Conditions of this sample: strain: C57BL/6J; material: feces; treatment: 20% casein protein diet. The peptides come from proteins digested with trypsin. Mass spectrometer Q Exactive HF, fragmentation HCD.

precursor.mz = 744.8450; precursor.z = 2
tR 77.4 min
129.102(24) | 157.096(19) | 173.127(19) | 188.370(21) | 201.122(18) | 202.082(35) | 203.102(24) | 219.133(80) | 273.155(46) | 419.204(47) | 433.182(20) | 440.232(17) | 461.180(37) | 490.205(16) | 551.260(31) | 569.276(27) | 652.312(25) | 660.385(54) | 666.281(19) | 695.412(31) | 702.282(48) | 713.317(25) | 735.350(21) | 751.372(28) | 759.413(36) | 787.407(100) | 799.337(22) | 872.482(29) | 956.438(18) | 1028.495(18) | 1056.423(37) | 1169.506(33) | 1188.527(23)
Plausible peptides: {"SGGVC[Carbamidomethyl]GPSPPC[Carbamidomethyl]ITTV": "99%"}
Mods: carbamidomethylation on C5 and carbamidomethylation on C11
Formula: C61H101N17O22S2
Calculated monoisotopic mass: 1487.6749 Da
Backbone bonds with an ion: 8 of 14
Neutral mass: 1487.675 Da
Peptide ends: one end was not made by the enzyme
Order not shown by the fragments: S1-G3, G6-S8, P10-C11, T14-V15
Peak assignments:
129.102  GV-28 internal
157.096  GV internal
201.122  y2-18
202.082  b3
203.102  TT internal
219.133  y2
433.182  a5
461.180  b5
569.276  PPC[Carbamidomethyl]IT internal
652.312  PSPPC[Carbamidomethyl]I internal
702.282  b8
787.407  y7
799.337  b9
1028.495  y10
1056.423  b11
1169.506  b12
1188.527  y11